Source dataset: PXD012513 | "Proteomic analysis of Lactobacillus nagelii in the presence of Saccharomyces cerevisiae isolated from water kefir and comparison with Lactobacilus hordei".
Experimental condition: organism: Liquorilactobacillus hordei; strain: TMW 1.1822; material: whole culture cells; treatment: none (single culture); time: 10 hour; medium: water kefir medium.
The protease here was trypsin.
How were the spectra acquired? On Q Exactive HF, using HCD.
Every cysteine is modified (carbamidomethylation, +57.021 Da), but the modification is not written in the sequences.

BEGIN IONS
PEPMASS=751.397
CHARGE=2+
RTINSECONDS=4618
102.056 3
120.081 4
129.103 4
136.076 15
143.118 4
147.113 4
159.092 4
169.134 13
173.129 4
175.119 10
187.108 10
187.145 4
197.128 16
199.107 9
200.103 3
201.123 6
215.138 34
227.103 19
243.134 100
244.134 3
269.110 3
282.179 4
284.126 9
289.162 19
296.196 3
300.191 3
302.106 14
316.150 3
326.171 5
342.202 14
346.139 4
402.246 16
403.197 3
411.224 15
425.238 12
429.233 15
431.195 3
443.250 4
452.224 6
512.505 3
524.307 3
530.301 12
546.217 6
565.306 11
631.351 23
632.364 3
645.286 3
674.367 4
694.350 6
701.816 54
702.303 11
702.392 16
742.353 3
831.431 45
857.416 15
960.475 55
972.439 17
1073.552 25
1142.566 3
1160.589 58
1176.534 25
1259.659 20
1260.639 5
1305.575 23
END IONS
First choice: LEVSLEEATQINR [0.99]
Modifications: none
Formula: C63H108N18O24
Theoretical neutral mass: 1500.7784 Da
Backbone bonds with an ion: 11 of 12
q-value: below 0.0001
Source protein: Transcription termination/antitermination protein NusA (nusA, A0A3Q8CSX9)
Fragment annotation: 175.119 y1 +R; 289.162 y2 +N; 402.246 y3 +I; 530.301 y4 +Q; 631.351 y5 +T; 702.392 y6 +A; 831.431 y7 +E; 960.475 y8 +E; 1073.552 y9 +L; 1160.589 y10 +S; 1259.659 y11 +V; 243.134 b2 +LE; 342.202 b3 +V; 429.233 b4 +S; 411.224 b4-H2O; 524.307 b5-H2O; 215.138 a2; 173.129 int. SL-CO; 187.108 int. VS; 201.123 int. SL; 282.179 int. VSL-H2O; 300.191 int. VSL; 316.150 int. EVS; 102.056 imm. E